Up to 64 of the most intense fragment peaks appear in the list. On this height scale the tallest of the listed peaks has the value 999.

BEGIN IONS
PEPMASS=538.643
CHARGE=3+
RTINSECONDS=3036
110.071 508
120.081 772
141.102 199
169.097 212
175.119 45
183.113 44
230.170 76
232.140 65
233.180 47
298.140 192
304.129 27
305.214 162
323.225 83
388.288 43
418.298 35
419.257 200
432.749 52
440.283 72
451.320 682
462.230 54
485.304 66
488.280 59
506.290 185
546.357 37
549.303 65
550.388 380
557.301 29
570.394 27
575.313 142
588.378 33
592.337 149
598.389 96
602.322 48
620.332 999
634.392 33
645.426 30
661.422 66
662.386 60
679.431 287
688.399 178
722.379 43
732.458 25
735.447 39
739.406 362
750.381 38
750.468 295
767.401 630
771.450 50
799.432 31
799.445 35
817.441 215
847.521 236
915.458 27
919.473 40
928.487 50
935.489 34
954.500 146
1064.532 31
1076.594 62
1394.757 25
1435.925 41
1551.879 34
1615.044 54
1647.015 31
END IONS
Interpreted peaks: 120.081 = imm F, 141.102 = int PA-CO, 169.097 = int PA, 298.140 = int PAE, 305.214 = tag ion, 419.257 = b1, 451.320 = y1, 488.280 = b2-H2O, 506.290 = b2, 550.388 = y2, 592.337 = a3, 602.322 = b3-H2O, 620.332 = b3, 661.422 = y3-H2O, 679.431 = y3, 732.458 = y4-H2O, 739.406 = a4, 750.381 = b4-NH3, 750.468 = y4, 767.401 = b4, 847.521 = y5, 935.489 = b6, 1064.532 = b7
Suggested sequence: (tmtpro)-NSNFPAEVK(tmtpro)
Match probability: 0.99
Mods: a TMTpro tag on the N-terminus and a TMTpro tag on K9
Chemical formula: C60[13C]14H118N14[15N]4O21
Theoretical neutral mass: 1612.9070 Da
Matched intensity: 68%
Backbone bonds with an ion: 8 of 8
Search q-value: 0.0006
Protein match: Dedicator of cytokinesis 10 (Dock10, A0ABK0KZN9)
Residues the ladder does not order: none

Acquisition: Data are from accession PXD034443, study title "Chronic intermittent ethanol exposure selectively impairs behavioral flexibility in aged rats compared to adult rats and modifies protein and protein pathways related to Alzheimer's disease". The sample material stems from Rattus norvegicus. Sample conditions: material: hippocampus; time: aged (70 weeks old at start); tmt mix: ethanol gavage and water gavage rats; fraction: 2. Digestion enzyme: trypsin. Instrument | Q Exactive HF.